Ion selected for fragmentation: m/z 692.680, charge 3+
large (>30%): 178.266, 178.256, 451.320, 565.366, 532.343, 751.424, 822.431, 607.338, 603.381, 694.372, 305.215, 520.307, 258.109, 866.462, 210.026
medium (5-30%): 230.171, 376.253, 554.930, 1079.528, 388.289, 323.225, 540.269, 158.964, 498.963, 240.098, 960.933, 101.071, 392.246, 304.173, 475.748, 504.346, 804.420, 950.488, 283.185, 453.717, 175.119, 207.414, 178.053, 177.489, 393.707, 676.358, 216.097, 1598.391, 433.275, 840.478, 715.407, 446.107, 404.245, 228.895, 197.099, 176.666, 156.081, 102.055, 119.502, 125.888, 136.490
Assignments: y1 = 451.32 | y2 = 565.37 | y2++ = 283.19 | y4 = 751.42 | y5 = 866.46 | b1 = 392.25 | b2 = 520.31 | b3 = 607.34 | b4 = 694.37 | b5 = 822.43 | b6 = 950.49 | b7 = 1079.53 | b4-H2O = 676.36 | b5-H2O = 804.42 | imm Q = 101.07 | imm E = 102.06 | whole tag = 305.22
Assignment: [TMTpro]-SQSSQQEMDGENK[TMTpro]
Certainty: almost certain, 99%
Modifications: a TMTpro tag on the N-terminus and a TMTpro tag on K13; Calculated mass: 2075.0086 Da; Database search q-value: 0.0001; From protein: Golgin subfamily A member 4 (Golga4, Q91VW5); Protein's organism: Mus musculus; Measured neutral mass: 2075.018 Da; Residues whose order the peaks leave open: G10-E11

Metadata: The analysed material came from Mus musculus. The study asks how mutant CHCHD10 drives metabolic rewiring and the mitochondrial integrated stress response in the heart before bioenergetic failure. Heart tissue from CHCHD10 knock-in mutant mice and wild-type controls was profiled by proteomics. Enzymatic digestion was performed using trypsin. The mass spectrometer used was Orbitrap Fusion Lumos, with HCD as the fragmentation method.